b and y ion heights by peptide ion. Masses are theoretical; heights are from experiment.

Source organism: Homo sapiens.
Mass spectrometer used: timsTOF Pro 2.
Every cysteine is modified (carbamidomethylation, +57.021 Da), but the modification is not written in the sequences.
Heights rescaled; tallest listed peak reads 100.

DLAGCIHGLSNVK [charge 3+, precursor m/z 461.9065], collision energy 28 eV
246.181 : 36 "y2"
300.155 : 25 "b3"
360.224 : 46 "y3"
377.714 : 69 "y7^2+"
434.256 : 35 "y8^2+"
447.256 : 46 "y4"
514.271 : 27 "y9^2+"
542.782 : 80 "y10^2+"
560.340 : 22 "y5"
578.301 : 74 "y11^2+"
617.362 : 100 "y6"
619.303 : 9 "b12^2+"
634.843 : 26 "y12^2+"
754.421 : 94 "y7"
867.505 : 43 "y8"
1024.488 : 20 "b10"
1027.535 : 20 "y9"
1155.594 : 20 "y11"

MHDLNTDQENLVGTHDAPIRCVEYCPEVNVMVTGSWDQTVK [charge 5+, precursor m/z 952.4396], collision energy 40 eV
497.218 : 93 "b4"
590.314 : 71 "y5"
626.306 : 95 "y11^2+"
776.394 : 84 "y6"
863.426 : 89 "y7"
920.447 : 70 "y8"
1021.495 : 99 "y9"
1120.563 : 100 "y10"
1251.604 : 50 "y11"
1259.084 : 8 "b22^2+"

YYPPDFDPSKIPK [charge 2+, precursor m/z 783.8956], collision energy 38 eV
244.166 : 45 "y2"
327.134 : 49 "b2"
357.250 : 44 "y3"
424.187 : 36 "b3"
669.429 : 21 "y6"
784.456 : 100 "y7"
1046.552 : 29 "y9"
1143.604 : 12 "y10"
1210.542 : 17 "b10"
1240.657 : 16 "y11"
1323.626 : 20 "b11"
1420.678 : 29 "b12"

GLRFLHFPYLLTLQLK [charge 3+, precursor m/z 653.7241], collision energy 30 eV
362.716 : 70 "b6^2+"
436.250 : 51 "b7^2+"
474.282 : 39 "b4"
484.777 : 46 "b8^2+"
501.340 : 50 "y4"
544.839 : 96 "y9^2+"
566.309 : 46 "b9^2+"
587.366 : 39 "b5"
602.387 : 52 "y5"
618.374 : 61 "y10^2+"
622.851 : 77 "b10^2+"
679.393 : 51 "b11^2+"
715.471 : 22 "y6"
724.425 : 100 "b6"
729.916 : 50 "b12^2+"
828.555 : 46 "y7"
850.488 : 73 "b14^2+"
871.494 : 80 "b7"
991.619 : 45 "y8"
1088.671 : 23 "y9"

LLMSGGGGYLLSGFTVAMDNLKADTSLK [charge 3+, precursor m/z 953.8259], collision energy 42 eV
227.175 : 42 "b2"
358.216 : 82 "b3"
438.263 : 72 "y8^2+"
445.248 : 61 "b4"
448.277 : 60 "y4"
495.285 : 71 "y9^2+"
502.269 : 70 "b5"
552.798 : 100 "y10^2+"
559.291 : 43 "b6"
618.319 : 47 "y11^2+"
673.334 : 6 "b8"
762.436 : 47 "y7"
836.397 : 62 "b9"
855.940 : 99 "y16^2+"
899.456 : 61 "y17^2+"
949.481 : 42 "b10"
955.998 : 53 "y18^2+"
1012.540 : 41 "y19^2+"
1094.072 : 46 "y20^2+"
1104.589 : 26 "y10"
1122.583 : 52 "y21^2+"
1149.597 : 57 "b12"
1151.093 : 55 "y22^2+"
1179.604 : 58 "y23^2+"
1206.619 : 30 "b13"
1208.115 : 54 "y24^2+"
1251.631 : 71 "y25^2+"
1257.124 : 55 "b25^2+"
1306.667 : 36 "y12"
1317.151 : 55 "y26^2+"
1353.687 : 39 "b14"

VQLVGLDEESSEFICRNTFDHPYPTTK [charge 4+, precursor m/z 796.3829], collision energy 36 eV
228.134 : 57 "b2"
341.218 : 100 "b3"
422.222 : 33 "y7^2+"
440.287 : 64 "b4"
446.261 : 53 "y4"
497.308 : 17 "b5"
609.324 : 32 "y5"
610.392 : 14 "b6"
706.377 : 51 "y6"
738.865 : 40 "y12^2+"
843.436 : 21 "y7"
875.422 : 49 "y14^2+"
948.957 : 40 "y15^2+"
958.463 : 41 "y8"
983.504 : 27 "b9"
1013.478 : 31 "y16^2+"
1056.994 : 36 "y17^2+"
1100.510 : 19 "y18^2+"
1165.031 : 41 "y19^2+"
1206.579 : 34 "y10"
1229.553 : 27 "y20^2+"
1239.074 : 27 "b21^2+"
1286.611 : 22 "b12"
1287.066 : 43 "y21^2+"
1343.608 : 55 "y22^2+"
1372.119 : 62 "y23^2+"
1421.653 : 19 "y24^2+"

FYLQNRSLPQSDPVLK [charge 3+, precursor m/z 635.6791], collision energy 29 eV
260.197 : 17 "y2"
311.139 : 40 "b2"
411.716 : 23 "b6^2+"
424.223 : 28 "b3"
442.248 : 78 "y8^2+"
455.233 : 20 "b7^2+"
456.318 : 37 "y4"
498.790 : 15 "y9^2+"
511.775 : 17 "b8^2+"
552.282 : 8 "b4"
571.345 : 6 "y5"
620.356 : 18 "y11^2+"
624.330 : 15 "b10^2+"
658.377 : 19 "y6"
677.378 : 24 "y12^2+"
725.360 : 15 "b12^2+"
741.407 : 84 "y13^2+"
773.886 : 8 "b13^2+"
786.436 : 18 "y7"
797.949 : 97 "y14^2+"
822.426 : 7 "b6"
823.420 : 20 "b14^2+"
879.481 : 46 "y15^2+"
879.962 : 19 "b15^2+"
883.488 : 100 "y8"
909.458 : 20 "b7"
996.572 : 10 "y9"
1022.542 : 45 "b8"
1083.604 : 8 "y10"

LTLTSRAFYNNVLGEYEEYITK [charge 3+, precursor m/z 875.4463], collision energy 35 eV
248.160 : 27 "y2"
361.245 : 28 "y3"
429.271 : 20 "b4"
524.308 : 33 "y4"
527.290 : 34 "b9^2+"
584.311 : 55 "b10^2+"
622.806 : 44 "y10^2+"
641.333 : 98 "b11^2+"
653.350 : 18 "y5"
672.340 : 42 "y11^2+"
672.404 : 26 "b6"
690.867 : 100 "b12^2+"
743.441 : 18 "b7"
747.409 : 96 "b13^2+"
775.920 : 23 "b14^2+"
782.393 : 17 "y6"
786.383 : 39 "y13^2+"
840.441 : 35 "b15^2+"
867.915 : 40 "y14^2+"
890.509 : 43 "b8"
921.973 : 25 "b16^2+"
945.456 : 39 "y7"
1053.573 : 17 "b9"
1074.499 : 62 "y8"
1131.521 : 46 "y9"
1132.547 : 29 "b19^2+"
1149.058 : 31 "y19^2+"
1167.616 : 21 "b10"
1189.089 : 14 "b20^2+"
1205.600 : 48 "y20^2+"
1239.613 : 25 "b21^2+"
1244.604 : 17 "y10"
1256.124 : 26 "y21^2+"
1281.659 : 19 "b11"
1343.673 : 26 "y11"
1380.727 : 25 "b12"
1550.833 : 23 "b14"

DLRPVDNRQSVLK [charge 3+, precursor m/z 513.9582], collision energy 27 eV
260.197 : 33 "y2"
348.687 : 17 "b6^2+"
385.219 : 17 "b3"
422.754 : 100 "y7^2+"
480.267 : 38 "y8^2+"
483.759 : 27 "b8^2+"
547.789 : 45 "b9^2+"
578.328 : 41 "y10^2+"
581.341 : 20 "b5"
591.305 : 31 "b10^2+"
640.839 : 56 "b11^2+"
656.378 : 44 "y11^2+"
696.367 : 66 "b6"
697.381 : 87 "b12^2+"
1181.602 : 14 "b10"

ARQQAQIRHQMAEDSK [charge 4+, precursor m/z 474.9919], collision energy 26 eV
234.145 : 69 "y2"
342.183 : 66 "b6^2+"
349.172 : 45 "y3"
356.204 : 35 "b3"
476.775 : 66 "b8^2+"
478.214 : 35 "y4"
484.263 : 34 "b4"
545.305 : 100 "b9^2+"
549.251 : 47 "y5"
551.259 : 53 "y9^2+"
555.300 : 44 "b5"
607.801 : 56 "y10^2+"
609.334 : 58 "b10^2+"
680.292 : 46 "y6"
683.358 : 44 "b6"
707.349 : 58 "y12^2+"
710.373 : 28 "b12^2+"
771.378 : 37 "y13^2+"
774.894 : 45 "b13^2+"
952.544 : 11 "b8"

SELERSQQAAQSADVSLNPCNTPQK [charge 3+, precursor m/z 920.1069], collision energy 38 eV
372.224 : 60 "y3"
422.703 : 86 "y7^2+"
550.770 : 70 "b10^2+"
614.799 : 59 "b11^2+"
747.345 : 47 "y6"
751.348 : 89 "b14^2+"
765.865 : 75 "y14^2+"
830.400 : 19 "b7"
844.398 : 47 "b16^2+"
844.398 : 46 "y7"
900.940 : 60 "b17^2+"
957.961 : 72 "b18^2+"
958.441 : 30 "y8"
958.459 : 56 "b8"
1006.488 : 57 "b19^2+"
1029.496 : 47 "b9"
1071.525 : 100 "y9"
1100.533 : 48 "b10"
1158.557 : 32 "y10"
1194.048 : 44 "b22^2+"
1228.592 : 13 "b11"
1315.624 : 42 "b12"
1530.722 : 39 "y14"

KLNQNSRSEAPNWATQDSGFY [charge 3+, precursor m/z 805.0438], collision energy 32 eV
329.150 : 76 "y2"
356.229 : 11 "b3"
386.171 : 32 "y3"
473.203 : 21 "y4"
529.273 : 28 "b9^2+"
564.791 : 52 "b10^2+"
588.230 : 68 "y5"
613.318 : 16 "b11^2+"
670.339 : 38 "b12^2+"
716.289 : 26 "y6"
763.379 : 73 "b13^2+"
798.898 : 35 "b14^2+"
817.336 : 23 "y7"
841.464 : 12 "b7"
849.421 : 36 "b15^2+"
888.373 : 20 "y8"
913.451 : 20 "b16^2+"
970.964 : 31 "b17^2+"
1014.480 : 20 "b18^2+"
1042.991 : 100 "b19^2+"
1057.538 : 10 "b9"
1074.453 : 15 "y9"
1086.473 : 4 "y19^2+"
1116.525 : 77 "b20^2+"
1128.576 : 9 "b10"
1285.548 : 28 "y11"

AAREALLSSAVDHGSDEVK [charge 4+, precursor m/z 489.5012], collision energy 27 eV
246.181 : 18 "y2"
375.224 : 8 "y3"
386.185 : 23 "y7^2+"
428.225 : 21 "b4"
443.699 : 25 "y8^2+"
490.251 : 24 "y4"
493.233 : 20 "y9^2+"
499.262 : 38 "b5"
528.751 : 36 "y10^2+"
572.267 : 34 "y11^2+"
612.346 : 100 "b6"
615.784 : 31 "y12^2+"
634.304 : 26 "y6"
672.326 : 11 "y13^2+"
725.430 : 24 "b7"
733.373 : 25 "b15^2+"
771.363 : 16 "y7"
812.462 : 6 "b8"
886.390 : 32 "y8"
899.495 : 3 "b9"
985.458 : 17 "y9"
1056.496 : 2 "y10"
1143.528 : 9 "y11"
1230.560 : 16 "y12"